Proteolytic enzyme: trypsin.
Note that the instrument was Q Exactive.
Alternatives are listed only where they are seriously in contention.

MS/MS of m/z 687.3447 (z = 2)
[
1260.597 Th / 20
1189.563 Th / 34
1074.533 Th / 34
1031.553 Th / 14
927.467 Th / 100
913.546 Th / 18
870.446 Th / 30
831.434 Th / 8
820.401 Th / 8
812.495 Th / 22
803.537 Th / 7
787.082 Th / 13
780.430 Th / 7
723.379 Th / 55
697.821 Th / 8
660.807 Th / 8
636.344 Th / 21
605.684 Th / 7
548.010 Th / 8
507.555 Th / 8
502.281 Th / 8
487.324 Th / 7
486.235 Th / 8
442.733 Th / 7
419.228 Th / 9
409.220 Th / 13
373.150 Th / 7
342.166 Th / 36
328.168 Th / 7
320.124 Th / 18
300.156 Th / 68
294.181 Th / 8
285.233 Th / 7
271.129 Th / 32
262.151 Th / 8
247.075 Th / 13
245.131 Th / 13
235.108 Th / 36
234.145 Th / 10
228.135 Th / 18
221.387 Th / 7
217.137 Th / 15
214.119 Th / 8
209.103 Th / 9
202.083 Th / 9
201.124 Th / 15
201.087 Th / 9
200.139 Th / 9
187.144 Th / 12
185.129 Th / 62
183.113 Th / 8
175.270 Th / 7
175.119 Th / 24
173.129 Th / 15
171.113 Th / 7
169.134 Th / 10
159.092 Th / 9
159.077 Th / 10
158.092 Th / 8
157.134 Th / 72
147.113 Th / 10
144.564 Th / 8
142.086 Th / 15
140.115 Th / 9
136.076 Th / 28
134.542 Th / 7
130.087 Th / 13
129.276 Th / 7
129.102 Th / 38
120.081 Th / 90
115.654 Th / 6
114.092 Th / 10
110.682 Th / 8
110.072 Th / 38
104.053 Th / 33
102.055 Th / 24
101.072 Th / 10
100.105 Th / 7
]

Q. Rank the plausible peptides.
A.
#1 IADFGFSNLFSR: 0.99

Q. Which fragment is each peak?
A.
120.081: Imm-F
157.134: a2+
158.092: y1-NH3+
175.119: y1+
185.129: b2+
200.139: int. NL-CO
202.083: int. SN
228.135: int. NL
235.108: int. FS
262.151: y2+
300.156: b3+
320.124: int. DFG
409.220: y3+
486.235: b5-H2O+
636.344: y5+
723.379: y6+
870.446: y7+
927.467: y8+
1074.533: y9+
1189.563: y10+
1260.597: y11+

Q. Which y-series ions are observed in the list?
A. y1, y2, y3, y5, y6, y7, y8, y9, y10 and y11.

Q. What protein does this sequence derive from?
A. non-specific serine/threonine protein kinase (A0A8C4DGA8), residues 282 to 293 (not unique: other genes encoding it, 4).